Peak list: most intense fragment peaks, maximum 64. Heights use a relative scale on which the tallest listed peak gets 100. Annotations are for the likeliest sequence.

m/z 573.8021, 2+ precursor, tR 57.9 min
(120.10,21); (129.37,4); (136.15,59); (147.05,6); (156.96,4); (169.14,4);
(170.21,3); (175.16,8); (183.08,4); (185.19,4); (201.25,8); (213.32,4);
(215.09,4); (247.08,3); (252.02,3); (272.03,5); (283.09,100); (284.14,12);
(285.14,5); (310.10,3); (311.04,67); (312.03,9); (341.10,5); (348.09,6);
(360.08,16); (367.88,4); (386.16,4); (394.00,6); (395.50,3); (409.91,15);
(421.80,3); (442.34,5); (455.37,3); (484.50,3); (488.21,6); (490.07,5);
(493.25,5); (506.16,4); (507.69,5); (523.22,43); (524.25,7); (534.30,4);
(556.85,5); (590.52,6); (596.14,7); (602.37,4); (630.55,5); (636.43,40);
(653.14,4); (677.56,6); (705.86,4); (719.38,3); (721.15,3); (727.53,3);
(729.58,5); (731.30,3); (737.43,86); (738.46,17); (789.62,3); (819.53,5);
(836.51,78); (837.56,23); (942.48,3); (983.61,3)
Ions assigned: 120.10 = immonium F; 175.16 = y1; 283.09 = a2; 311.04 = b2; 360.08 = y3; 409.91 = y7-18^2+ or b3; 493.25 = b4-18; 506.16 = y4-17; 523.22 = y4; 524.25 = y4 iso1; 636.43 = y5; 719.38 = y6-18; 737.43 = y6; 738.46 = y6 iso1; 836.51 = y7; 837.56 = y7 iso1; 983.61 = y8
Proposed sequence: YFVTLYANR (confidence 0.99)
Modifications: none
Calculated mass: 1145.5869 Da
Share of listed intensity explained: 66%
Neutral mass: 1145.590 Da
Residues whose order the peaks leave open: A7-N8

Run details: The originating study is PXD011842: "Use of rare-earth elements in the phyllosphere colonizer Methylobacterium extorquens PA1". Biological source: Methylorubrum extorquens PA1. The sample: strain: PA1; material: bacterial cells. Enzyme: trypsin. Acquisition: HCD on Orbitrap Fusion. Low-resolution MS/MS; allow 0.5 m/z on fragment masses.